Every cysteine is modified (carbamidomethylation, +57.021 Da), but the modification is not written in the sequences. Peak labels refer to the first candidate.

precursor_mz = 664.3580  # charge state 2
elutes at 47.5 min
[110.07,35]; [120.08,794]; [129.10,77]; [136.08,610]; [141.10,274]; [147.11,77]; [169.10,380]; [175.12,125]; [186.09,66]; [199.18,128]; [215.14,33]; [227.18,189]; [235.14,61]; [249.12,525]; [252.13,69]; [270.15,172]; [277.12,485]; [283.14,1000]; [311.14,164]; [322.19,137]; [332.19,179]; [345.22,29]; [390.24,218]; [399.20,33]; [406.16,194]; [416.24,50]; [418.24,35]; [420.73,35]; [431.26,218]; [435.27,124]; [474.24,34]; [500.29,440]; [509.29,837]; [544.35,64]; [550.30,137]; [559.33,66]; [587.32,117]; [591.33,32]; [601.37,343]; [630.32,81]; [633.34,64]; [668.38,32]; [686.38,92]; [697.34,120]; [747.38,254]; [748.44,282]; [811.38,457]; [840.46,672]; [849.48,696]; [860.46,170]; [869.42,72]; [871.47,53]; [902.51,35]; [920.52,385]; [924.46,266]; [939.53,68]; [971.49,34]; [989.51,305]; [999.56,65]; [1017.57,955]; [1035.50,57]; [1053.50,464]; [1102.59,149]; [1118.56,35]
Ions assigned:
- immonium F, 120.08
- y1-18, 129.10
- immonium Y, 136.08
- internal-PA-28, 141.10
- y1, 147.11
- internal-PA, 169.10
- internal-TF, 249.12
- internal-PAT-18, 252.13
- internal-PAT, 270.15
- a2, 283.14
- b2, 311.14
- y3, 332.19
- y8-18^2, 416.24
- y4, 431.26
- internal-PATFG, 474.24
- y10-18^2, 500.29
- y10^2, 509.29
- y5, 544.35
- internal-PATFGI, 587.32
- y6, 601.37
- y7, 748.44
- y8, 849.48
- y9-18, 902.51
- y9, 920.52
- y10-18, 999.56
- y10, 1017.57
What it could be:
1. FYPATFGIVGQK, high
Molecular formula: C65H94N14O16; Calculated monoisotopic mass: 1326.6972 Da; Error: +3.2 ppm; Share of listed intensity explained: 61%; Bonds covered: 9 of 11; Order not shown by the fragments: F1-Y2, G10-Q11

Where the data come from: Biological source: Homo sapiens. Tandem mass spectra were obtained by HCD.